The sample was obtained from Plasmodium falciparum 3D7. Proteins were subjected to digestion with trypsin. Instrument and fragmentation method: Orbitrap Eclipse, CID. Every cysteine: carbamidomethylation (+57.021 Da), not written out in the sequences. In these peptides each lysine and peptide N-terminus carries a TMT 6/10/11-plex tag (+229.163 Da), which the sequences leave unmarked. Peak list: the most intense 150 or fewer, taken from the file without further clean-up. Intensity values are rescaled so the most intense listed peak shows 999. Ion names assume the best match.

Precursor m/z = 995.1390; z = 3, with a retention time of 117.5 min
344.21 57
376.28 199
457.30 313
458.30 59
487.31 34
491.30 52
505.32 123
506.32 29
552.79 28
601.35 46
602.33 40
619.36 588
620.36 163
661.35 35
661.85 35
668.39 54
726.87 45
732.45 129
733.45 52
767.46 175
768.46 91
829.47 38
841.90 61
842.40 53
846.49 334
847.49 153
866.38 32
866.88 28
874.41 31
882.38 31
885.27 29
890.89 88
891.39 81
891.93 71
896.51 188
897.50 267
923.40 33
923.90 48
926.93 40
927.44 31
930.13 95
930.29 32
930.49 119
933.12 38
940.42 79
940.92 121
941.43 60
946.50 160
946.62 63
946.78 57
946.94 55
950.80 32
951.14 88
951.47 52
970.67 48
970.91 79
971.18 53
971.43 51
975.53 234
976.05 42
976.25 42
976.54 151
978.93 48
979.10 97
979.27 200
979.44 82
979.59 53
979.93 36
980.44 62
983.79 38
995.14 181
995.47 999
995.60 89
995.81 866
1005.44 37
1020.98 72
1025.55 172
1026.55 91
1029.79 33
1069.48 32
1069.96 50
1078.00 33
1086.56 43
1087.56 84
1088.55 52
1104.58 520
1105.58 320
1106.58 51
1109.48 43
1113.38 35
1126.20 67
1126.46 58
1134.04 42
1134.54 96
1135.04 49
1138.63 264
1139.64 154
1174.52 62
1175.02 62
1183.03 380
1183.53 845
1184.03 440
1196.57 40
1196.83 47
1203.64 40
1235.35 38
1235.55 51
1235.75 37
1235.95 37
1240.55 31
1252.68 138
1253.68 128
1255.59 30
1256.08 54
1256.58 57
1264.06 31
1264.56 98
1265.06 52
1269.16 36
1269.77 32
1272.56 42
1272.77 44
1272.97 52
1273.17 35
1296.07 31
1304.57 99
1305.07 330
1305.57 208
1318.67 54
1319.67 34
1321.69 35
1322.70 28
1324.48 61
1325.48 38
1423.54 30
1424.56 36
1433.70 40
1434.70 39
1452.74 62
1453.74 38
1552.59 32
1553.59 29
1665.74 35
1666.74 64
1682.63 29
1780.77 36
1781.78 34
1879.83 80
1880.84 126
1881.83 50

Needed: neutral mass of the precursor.
2982.395 Da [(m/z − 1.00728) × 3].

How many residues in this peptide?
21 amino acid residues.

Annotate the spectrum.
376.28 = y1, 505.32 = y2, 619.36 = y3, 732.45 = y4, 846.49 = y5, 975.53 = y6, 1104.58 = y7, 552.79 = y7^2, 1203.64 = y8, 1318.67 = y9, 1433.70 = y10, 866.38 = y12^2, 923.40 = y13^2, 1264.06 = y19^2, 344.21 = b1, 457.30 = b2, 668.39 = b4, 767.46 = b5, 896.51 = b6, 1025.55 = b7, 1138.63 = b8, 1252.68 = b9, 1665.74 = b12, 1780.77 = b13, 1879.83 = b14, 487.31 = y2-H2O, 601.35 = y3-H2O, 829.47 = y5-NH3, 1086.56 = y7-H2O, 1087.56 = y7-NH3, 874.41 = y13-H3PO4^2, 1321.69 = b10-H3PO4, 1452.74 = b11-H3PO4, 995.14 = p^3, 458.30 = b2 iso1, 506.32 = y2 iso1, 620.36 = y3 iso1, 733.45 = y4 iso1, 768.46 = b5 iso1, 847.49 = y5 iso1, 866.88 = y12^2 iso1, 923.90 = y13^2 iso1, 976.54 = y6 iso1, 1026.55 = b7 iso1, 1088.55 = y7-NH3 iso1, 1105.58 = y7 iso1, 1106.58 = y7 iso2, 1139.64 = b8 iso1, 1253.68 = b9 iso1, 1319.67 = y9 iso1, 1322.70 = b10-H3PO4 iso1, 1434.70 = y10 iso1, 1453.74 = b11-H3PO4 iso1, 1666.74 = b12 iso1, 1781.78 = b13 iso1, 1880.84 = b14 iso1, 1881.83 = b14 iso2

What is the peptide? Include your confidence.
NIPNVEEINS(ph)MDDVEENINEK
Probability: 0.99
Close rivals: none

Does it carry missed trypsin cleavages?
No missed cleavages.